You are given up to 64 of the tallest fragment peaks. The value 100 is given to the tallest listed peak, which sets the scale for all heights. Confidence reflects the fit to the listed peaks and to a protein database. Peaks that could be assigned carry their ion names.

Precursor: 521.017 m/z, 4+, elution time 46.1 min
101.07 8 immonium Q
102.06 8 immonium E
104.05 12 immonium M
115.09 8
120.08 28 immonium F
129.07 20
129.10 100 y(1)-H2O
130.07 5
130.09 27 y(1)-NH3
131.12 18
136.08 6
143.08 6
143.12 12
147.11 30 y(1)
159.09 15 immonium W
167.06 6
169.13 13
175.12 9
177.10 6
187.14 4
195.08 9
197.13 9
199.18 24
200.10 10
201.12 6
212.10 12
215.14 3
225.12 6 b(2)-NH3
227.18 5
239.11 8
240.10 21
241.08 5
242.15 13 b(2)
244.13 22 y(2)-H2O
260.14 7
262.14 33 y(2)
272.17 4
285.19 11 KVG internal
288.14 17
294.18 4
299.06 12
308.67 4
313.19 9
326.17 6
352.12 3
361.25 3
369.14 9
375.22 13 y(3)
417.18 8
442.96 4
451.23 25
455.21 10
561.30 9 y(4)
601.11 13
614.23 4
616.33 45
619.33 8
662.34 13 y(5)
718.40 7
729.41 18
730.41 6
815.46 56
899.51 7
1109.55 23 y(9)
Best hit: IQQEMDKVGFDKTWIDK - strong
Calculated monoisotopic mass: 2080.0299 Da
Matched intensity: 42%
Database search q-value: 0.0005
Probable second peptide in the scan: AAGILPNMVR (2+), giving b(2) 143.08, y(1) 175.12, b(3) 200.10, b(4) 313.19, y(5) 616.33, y(8) 899.51

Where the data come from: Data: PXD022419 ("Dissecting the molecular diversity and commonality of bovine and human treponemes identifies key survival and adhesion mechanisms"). Recorded for this sample: material: cell pellet. Protease for the digest: trypsin. Instrument used: Q Exactive.